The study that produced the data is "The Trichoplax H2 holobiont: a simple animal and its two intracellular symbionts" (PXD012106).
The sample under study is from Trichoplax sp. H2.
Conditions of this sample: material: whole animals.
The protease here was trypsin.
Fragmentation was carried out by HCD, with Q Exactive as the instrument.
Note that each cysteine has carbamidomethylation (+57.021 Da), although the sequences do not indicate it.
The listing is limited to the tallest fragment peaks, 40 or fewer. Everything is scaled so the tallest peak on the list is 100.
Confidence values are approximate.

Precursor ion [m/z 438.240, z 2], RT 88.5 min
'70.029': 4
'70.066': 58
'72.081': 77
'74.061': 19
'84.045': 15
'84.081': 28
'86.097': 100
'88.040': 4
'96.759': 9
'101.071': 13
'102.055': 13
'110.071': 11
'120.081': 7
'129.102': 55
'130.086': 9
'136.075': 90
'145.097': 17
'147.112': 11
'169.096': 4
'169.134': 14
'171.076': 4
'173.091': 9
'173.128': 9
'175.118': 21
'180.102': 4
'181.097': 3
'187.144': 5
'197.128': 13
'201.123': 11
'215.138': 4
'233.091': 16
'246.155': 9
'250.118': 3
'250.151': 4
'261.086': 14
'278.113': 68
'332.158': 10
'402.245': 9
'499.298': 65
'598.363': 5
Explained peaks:
| m/z | ion |
|---|---|
| 175.118 | y(1) +R |
| 402.245 | y(3) +IN |
| 499.298 | y(4) +P |
| 250.151 | y(4)++ |
| 598.363 | y(5) +V |
| 278.113 | b(2) +YN |
| 261.086 | b(2)-NH3 |
| 250.118 | a(2) |
| 169.134 | internal VP-CO |
| 197.128 | internal VP |
| 70.066 | imm P |
| 72.081 | imm V |
| 86.097 | imm L/I |
| 136.075 | imm Y |
Sequence: YNVPINR, 90%
Formula: C39H62N12O11
Calculated monoisotopic mass: 874.4661 Da
Explained intensity: 64%
Backbone bonds with an ion: 4 of 6
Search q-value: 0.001
Source protein: DSBA-like thioredoxin domain-containing protein (TRIADDRAFT_63921, B3RTU8)
Position in protein: 77-83
Measured neutral mass: 874.465 Da
Residues whose order the peaks leave open: Y1-N2, I5-N6